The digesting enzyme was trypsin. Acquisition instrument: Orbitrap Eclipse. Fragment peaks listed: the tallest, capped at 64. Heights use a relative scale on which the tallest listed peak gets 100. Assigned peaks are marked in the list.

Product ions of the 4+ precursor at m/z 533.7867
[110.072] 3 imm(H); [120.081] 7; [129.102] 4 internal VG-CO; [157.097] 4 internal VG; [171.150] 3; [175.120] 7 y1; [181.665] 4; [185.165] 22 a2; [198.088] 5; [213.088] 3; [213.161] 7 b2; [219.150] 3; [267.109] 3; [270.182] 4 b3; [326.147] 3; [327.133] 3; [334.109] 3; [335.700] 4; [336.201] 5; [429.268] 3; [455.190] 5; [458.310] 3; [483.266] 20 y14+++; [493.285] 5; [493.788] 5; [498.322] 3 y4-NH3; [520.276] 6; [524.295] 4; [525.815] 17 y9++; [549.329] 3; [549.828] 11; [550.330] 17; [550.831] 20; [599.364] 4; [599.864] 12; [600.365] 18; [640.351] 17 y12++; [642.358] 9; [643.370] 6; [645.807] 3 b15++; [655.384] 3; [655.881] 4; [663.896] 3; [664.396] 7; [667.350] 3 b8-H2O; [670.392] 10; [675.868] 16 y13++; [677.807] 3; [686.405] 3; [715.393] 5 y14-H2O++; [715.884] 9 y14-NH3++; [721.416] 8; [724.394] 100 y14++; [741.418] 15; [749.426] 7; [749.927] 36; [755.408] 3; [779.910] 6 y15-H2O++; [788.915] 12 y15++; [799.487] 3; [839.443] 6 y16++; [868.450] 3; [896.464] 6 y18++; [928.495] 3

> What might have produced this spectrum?
IVGAGGTEPAGGDHAEVVALRR [99%]

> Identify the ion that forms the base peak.
The peak at m/z 724.394 is y14++: the last 14 residues (PAGGDHAEVVALRR), charge 2+.